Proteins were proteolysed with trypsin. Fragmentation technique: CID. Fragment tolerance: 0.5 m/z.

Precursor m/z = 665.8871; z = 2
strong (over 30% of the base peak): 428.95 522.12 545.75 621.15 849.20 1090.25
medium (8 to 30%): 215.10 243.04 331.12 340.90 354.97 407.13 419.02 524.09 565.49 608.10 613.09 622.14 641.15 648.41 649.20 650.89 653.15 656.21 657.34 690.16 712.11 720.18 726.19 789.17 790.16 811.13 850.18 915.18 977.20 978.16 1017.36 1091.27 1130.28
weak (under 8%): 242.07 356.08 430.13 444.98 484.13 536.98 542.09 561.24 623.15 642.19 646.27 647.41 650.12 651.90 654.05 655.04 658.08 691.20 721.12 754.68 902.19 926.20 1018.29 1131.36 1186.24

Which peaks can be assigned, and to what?
y3 331.12 | y5 561.24 | y6 690.16 | y7 789.17 | y8 902.19 | y9 1017.36 | y10 1130.28 | b4 428.95 | b5 542.09 | b6 641.15 | b5-H2O 524.09 | y6 isotope 691.20 | y7 isotope 790.16 | y9 isotope 1018.29 | y10 isotope 1131.36

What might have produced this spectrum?
VTIDLVEMVLAK, high, 99%

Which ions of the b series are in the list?
b4, b5 and b6.

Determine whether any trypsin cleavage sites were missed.
No missed cleavages.

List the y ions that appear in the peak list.
y3, y5, y6, y7, y8, y9 and y10.